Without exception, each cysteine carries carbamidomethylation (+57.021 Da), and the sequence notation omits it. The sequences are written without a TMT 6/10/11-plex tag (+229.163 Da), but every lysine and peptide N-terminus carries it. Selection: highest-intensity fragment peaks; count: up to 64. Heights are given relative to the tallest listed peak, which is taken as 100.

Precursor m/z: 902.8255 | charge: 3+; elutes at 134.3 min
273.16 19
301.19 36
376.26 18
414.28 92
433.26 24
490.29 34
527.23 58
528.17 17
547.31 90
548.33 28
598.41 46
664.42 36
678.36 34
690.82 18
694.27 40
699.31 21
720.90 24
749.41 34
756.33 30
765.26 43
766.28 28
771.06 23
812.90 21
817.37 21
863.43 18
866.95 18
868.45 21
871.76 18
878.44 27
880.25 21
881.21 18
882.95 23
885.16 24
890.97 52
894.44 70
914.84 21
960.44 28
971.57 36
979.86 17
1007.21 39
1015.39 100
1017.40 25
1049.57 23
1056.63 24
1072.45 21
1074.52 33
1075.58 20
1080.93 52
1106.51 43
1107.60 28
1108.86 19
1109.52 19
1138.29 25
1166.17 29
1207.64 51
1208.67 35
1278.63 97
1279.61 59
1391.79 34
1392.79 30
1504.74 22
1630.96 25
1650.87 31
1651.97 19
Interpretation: MTIVTNAGGPGVLTTDALAM(ox)GGGK
How sure: 90%
Elemental formula: C110[13C]8H202N28[15N]2O37S2; Error: +1.8 ppm; Explained intensity: 35%; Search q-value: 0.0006; Organism: Paratrimastix pyriformis; Measured neutral mass: 2705.455 Da; Order not fixed by the main ion series: M1-A7, P10-V12, T14-A17
Fragment assignments:
mz,ion
376.26,y1
433.26,y2
490.29,y3
547.31,y4
694.27,y5
765.26,y6
878.44,y7
690.82,y12(2+)
817.37,y15(2+)
960.44,b7
1074.52,b9
664.42,b12(2+)
720.90,b13(2+)
914.84,b17(2+)
971.57,b18(2+)
1007.21,b19(2+)
1080.93,b20(2+)
1108.86,b21(2+)
1166.17,b23(2+)
812.90,b15-H2O(2+)
1017.40,b8 or y20(2+)
548.33,y4 isotope
766.28,y6 isotope
1075.58,b9 isotope

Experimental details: The sample is from Paratrimastix pyriformis. Digestion enzyme: trypsin. The instrument was Orbitrap Fusion, and the fragmentation method was CID. The fragment scans are low resolution (about ±0.5 m/z).